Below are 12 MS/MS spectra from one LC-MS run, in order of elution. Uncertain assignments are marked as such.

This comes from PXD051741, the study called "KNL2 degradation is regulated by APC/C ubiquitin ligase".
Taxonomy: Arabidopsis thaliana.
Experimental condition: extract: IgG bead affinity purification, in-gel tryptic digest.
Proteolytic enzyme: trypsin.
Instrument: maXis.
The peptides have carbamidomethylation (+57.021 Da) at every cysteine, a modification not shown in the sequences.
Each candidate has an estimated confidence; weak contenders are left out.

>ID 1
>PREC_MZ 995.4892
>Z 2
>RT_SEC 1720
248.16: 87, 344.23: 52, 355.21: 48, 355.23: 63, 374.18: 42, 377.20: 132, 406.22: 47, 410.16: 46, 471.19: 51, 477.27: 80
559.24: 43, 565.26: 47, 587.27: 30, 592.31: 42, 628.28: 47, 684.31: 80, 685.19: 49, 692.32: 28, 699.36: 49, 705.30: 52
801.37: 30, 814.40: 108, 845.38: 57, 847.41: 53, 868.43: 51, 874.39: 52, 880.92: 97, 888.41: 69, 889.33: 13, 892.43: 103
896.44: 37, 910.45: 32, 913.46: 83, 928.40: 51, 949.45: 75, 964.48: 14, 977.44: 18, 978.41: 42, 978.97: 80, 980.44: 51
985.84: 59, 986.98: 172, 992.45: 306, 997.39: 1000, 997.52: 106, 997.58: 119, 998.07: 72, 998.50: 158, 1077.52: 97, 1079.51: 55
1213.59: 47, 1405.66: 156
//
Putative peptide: LVAATENN[Deamidated]VNANSTNVETK (confidence 50%); or LVAATEN[Deamidated]NVNANSTNVETK (confidence 40%)
Same sequence; the site is what is uncertain.
Ions assigned, assuming the first:
mz,ion
248.16,y2
377.20,y3
892.43,y8
1077.52,y10
1405.66,y13
355.23,b4
699.36,b7
814.40,b8
913.46,b9
845.38,y16-NH3²⁺
880.92,y17-NH3²⁺
896.44,b9-NH3
986.98,precursor-NH3²⁺

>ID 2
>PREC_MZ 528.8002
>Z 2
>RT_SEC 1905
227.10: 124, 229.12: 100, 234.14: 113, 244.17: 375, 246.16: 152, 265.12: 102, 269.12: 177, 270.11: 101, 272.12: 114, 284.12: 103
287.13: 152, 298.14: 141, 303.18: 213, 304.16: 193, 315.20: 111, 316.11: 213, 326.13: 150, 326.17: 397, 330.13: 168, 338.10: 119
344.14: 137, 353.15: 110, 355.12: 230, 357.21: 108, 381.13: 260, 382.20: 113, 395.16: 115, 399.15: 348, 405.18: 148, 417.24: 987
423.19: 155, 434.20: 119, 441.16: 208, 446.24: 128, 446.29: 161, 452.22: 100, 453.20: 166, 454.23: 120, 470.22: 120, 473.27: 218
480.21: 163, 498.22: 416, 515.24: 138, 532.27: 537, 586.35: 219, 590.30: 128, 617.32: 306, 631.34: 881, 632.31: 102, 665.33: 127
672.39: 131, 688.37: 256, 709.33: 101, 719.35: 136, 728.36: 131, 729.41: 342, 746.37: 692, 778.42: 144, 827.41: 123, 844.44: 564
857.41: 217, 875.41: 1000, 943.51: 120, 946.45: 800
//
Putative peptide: IVN[Deamidated]GPEVLSK (confidence 90%)
Ions assigned:
mz,ion
234.14,y2
446.29,y4
672.39,y6
729.41,y7
844.44,y8
943.51,y9
827.41,y8-NH3

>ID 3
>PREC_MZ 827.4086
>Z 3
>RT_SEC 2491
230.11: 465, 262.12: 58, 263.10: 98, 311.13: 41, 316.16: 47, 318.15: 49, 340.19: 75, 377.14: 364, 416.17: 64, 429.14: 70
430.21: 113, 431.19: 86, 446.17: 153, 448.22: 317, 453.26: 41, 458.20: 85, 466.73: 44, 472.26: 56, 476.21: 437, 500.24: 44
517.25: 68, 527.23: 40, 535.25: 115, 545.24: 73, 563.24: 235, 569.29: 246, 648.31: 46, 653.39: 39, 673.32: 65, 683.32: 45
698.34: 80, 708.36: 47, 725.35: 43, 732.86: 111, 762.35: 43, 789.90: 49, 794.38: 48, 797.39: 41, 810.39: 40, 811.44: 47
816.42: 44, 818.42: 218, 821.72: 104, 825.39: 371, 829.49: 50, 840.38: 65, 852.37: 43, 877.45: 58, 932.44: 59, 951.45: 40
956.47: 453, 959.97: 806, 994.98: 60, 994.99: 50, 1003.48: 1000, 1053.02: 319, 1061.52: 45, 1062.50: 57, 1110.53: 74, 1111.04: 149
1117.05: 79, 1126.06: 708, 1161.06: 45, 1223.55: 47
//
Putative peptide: HVLHVHQTEESPALGFEPLEPN (confidence 90%)
Ions assigned:
mz,ion
230.11,y2
569.29,y5
698.34,y6
789.90,b14²⁺
818.42,b15²⁺
956.47,b17²⁺
1126.06,b20²⁺
1053.02,b19-NH3²⁺
1117.05,b20-H2O²⁺
340.19,int. EPL
431.19,int. GFEP

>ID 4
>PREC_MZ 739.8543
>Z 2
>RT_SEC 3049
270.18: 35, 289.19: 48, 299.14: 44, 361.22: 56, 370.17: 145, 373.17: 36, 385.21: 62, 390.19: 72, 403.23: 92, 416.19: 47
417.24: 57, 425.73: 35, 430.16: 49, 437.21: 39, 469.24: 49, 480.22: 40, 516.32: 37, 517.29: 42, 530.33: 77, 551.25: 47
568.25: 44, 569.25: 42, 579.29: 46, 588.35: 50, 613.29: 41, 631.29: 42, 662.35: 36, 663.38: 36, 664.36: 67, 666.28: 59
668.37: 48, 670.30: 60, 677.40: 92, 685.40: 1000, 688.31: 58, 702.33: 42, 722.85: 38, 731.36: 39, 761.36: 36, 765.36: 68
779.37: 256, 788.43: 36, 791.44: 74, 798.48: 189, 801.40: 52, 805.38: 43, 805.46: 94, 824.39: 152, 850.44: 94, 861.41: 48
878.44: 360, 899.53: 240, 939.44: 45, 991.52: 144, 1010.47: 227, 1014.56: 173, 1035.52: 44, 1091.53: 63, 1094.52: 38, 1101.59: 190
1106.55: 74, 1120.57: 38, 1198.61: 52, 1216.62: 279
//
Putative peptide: [Acetyl]-QGAAVWGGADTFTR (confidence 40%)
Ions assigned:
mz,ion
824.39,y8
1010.47,y9
299.14,b3
370.17,b4
469.24,b5
1091.53,y10-H2O

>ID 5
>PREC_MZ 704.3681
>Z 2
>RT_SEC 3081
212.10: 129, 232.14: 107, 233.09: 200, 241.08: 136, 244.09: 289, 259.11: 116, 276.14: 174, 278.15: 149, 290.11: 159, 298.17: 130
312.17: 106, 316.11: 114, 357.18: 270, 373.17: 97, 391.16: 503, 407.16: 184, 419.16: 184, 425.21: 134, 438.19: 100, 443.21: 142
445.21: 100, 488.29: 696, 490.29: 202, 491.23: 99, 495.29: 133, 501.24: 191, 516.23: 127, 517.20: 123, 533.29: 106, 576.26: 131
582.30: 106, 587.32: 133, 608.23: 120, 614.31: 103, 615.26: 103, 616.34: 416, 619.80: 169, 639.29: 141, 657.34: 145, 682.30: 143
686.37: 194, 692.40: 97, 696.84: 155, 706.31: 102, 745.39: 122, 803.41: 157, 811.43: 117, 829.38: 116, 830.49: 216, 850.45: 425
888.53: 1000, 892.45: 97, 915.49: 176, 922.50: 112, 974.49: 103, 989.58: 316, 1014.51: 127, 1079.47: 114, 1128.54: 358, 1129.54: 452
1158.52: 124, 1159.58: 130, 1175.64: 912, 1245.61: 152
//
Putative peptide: TMGETPVQYLLR (confidence 70%)
Ions assigned:
mz,ion
888.53,y7
989.58,y8
495.29,y8²⁺
1175.64,y10
233.09,b2
290.11,b3
419.16,b4
298.17,int. TPV

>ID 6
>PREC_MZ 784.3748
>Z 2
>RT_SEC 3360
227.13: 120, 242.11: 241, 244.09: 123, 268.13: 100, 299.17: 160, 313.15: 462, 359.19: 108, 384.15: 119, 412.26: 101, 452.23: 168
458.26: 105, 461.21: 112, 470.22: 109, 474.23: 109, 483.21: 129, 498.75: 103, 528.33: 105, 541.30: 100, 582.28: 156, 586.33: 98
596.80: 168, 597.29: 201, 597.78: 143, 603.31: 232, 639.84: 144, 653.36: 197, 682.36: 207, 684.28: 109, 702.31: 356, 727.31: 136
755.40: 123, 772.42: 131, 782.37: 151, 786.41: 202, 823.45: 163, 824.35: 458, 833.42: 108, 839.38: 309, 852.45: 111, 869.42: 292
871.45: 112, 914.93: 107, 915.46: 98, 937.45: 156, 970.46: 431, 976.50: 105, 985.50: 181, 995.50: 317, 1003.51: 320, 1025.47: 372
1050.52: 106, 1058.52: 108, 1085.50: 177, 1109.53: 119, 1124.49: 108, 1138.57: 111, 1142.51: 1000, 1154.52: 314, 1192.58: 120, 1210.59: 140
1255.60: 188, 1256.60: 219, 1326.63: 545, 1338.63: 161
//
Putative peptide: [Acetyl]-AQALGDTSSLEFMR (confidence 85%)
Ions assigned:
mz,ion
869.42,y7
970.46,y8
1085.50,y9
1142.51,y10
1255.60,y11
1326.63,y12
242.11,b2
313.15,b3
1124.49,y10-H2O
1256.60,y11+i

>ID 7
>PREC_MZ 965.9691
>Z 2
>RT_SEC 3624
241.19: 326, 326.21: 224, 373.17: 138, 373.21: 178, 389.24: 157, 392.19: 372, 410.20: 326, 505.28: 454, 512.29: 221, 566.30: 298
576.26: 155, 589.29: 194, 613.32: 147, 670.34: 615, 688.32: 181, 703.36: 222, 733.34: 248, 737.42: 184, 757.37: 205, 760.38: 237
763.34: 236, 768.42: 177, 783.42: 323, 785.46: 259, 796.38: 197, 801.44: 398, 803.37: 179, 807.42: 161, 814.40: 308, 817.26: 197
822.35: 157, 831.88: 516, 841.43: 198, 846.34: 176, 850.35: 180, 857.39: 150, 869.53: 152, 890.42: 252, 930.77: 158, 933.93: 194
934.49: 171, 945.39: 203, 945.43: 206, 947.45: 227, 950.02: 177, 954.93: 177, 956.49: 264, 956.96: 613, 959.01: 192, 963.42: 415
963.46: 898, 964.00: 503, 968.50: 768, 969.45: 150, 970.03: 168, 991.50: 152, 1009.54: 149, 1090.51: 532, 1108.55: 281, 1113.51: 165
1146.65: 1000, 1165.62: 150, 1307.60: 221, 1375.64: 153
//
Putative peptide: [Acetyl]-LIGTEGDIGSWGHEYVR (confidence 80%)
Ions assigned:
mz,ion
566.30,y4
703.36,y5
760.38,y6
1090.51,y9
1375.64,y12
688.32,y12²⁺
803.37,y14²⁺
831.88,y15²⁺
326.21,b3
613.32,b6
841.43,b8
241.19,a2
956.96,precursor-H2O²⁺
373.17,int. DIGS

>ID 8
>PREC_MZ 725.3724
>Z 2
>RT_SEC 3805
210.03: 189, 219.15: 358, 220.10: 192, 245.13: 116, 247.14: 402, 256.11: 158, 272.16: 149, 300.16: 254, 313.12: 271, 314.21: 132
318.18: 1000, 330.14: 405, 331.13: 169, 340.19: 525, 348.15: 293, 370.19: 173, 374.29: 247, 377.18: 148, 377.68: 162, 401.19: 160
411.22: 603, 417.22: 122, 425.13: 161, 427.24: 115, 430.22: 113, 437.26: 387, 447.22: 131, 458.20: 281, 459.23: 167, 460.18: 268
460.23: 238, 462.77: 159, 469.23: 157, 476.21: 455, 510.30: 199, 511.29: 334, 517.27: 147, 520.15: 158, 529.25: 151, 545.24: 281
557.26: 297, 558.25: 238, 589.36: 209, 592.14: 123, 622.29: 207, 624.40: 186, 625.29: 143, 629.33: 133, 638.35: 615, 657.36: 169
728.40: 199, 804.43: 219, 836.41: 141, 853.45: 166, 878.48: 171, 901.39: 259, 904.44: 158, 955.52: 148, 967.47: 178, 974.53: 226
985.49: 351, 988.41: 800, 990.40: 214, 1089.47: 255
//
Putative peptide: FVAFPIEAVQQSN (confidence 99%)
Ions assigned:
mz,ion
348.15,y3
476.21,y4
985.49,y9
247.14,b2
318.18,b3
804.43,b7
974.53,b9
330.14,y3-H2O
331.13,y3-NH3
458.20,y4-H2O
557.26,y5-H2O
558.25,y5-NH3
967.47,y9-H2O
219.15,a2
340.19,int. PIE
411.22,int. PIEA
510.30,int. PIEAV
638.35,int. PIEAVQ

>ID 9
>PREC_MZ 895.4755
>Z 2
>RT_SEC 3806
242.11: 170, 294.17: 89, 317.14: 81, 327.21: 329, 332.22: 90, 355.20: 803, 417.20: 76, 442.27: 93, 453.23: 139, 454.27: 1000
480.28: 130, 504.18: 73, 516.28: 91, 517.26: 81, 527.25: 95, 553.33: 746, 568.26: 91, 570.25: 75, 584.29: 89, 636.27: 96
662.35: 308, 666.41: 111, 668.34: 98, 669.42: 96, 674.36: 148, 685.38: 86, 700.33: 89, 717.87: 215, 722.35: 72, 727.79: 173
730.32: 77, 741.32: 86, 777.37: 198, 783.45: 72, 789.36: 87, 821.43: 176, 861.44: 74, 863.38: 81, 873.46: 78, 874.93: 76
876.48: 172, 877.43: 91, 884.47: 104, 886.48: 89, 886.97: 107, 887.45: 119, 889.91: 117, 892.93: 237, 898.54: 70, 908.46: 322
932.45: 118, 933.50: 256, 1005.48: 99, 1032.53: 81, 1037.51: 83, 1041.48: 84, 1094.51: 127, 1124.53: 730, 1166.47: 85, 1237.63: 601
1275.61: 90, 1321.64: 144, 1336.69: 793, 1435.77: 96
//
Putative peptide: [Delta:H(2)C(2)]-TGGLVVLSESFGHSVFK (confidence 90%)
Ions assigned:
mz,ion
480.28,y4
674.36,y6
821.43,y7
908.46,y8
1037.51,y9
1124.53,y10
1237.63,y11
1336.69,y12
1435.77,y13
242.11,b3
355.20,b4
454.27,b5
553.33,b6
666.41,b7
886.48,precursor-H2O²⁺
886.97,precursor-NH3²⁺

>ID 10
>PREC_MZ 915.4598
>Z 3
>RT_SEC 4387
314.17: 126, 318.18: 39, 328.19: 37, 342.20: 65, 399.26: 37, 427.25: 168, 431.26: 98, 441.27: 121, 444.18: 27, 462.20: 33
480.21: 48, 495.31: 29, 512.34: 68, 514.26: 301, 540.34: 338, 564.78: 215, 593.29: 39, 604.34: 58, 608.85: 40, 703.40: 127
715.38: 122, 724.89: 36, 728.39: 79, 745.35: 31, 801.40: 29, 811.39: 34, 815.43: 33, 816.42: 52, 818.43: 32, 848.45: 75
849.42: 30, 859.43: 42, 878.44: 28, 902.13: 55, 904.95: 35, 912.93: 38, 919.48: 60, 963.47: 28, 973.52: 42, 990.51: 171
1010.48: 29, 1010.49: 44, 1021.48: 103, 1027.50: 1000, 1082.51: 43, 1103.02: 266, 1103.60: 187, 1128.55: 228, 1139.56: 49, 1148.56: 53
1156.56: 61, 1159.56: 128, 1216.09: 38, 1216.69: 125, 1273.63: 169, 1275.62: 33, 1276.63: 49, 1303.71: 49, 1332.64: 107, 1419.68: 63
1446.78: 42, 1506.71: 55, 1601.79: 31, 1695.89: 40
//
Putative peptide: unidentified

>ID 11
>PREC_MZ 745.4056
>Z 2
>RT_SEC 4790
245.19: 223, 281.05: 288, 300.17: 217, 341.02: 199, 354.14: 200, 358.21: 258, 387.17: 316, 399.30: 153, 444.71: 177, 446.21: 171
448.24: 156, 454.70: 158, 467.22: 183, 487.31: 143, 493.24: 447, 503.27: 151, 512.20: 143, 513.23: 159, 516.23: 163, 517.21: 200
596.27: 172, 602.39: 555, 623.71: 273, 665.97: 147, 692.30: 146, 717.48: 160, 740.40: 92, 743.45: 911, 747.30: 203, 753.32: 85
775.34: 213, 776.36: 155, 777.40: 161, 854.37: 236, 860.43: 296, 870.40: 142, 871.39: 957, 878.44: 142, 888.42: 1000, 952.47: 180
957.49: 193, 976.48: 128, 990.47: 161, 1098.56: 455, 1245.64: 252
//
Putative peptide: QFQEQNLPLFLL (confidence 75%)
Ions assigned:
mz,ion
245.19,y2
602.39,y5
775.34,b6
888.42,b7
1098.56,b9
1245.64,b10
387.17,b3-NH3
870.40,b7-H2O
871.39,b7-NH3
358.21,int. PLF

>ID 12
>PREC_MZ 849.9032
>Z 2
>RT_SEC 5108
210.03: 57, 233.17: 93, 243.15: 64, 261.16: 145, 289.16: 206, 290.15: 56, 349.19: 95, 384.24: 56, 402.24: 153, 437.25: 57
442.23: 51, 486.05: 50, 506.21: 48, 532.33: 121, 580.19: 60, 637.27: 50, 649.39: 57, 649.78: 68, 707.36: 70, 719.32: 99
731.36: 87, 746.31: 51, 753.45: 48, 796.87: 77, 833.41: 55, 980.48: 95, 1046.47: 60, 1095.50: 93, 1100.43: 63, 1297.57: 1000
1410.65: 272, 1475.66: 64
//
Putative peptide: [Acetyl]-VFISDDFDGELFPR (confidence 40%)
Ions assigned:
mz,ion
532.33,y4
833.41,y7
980.48,y8
1095.50,y9
1297.57,y11
1410.65,y12
289.16,b2
402.24,b3
719.32,b6
261.16,a2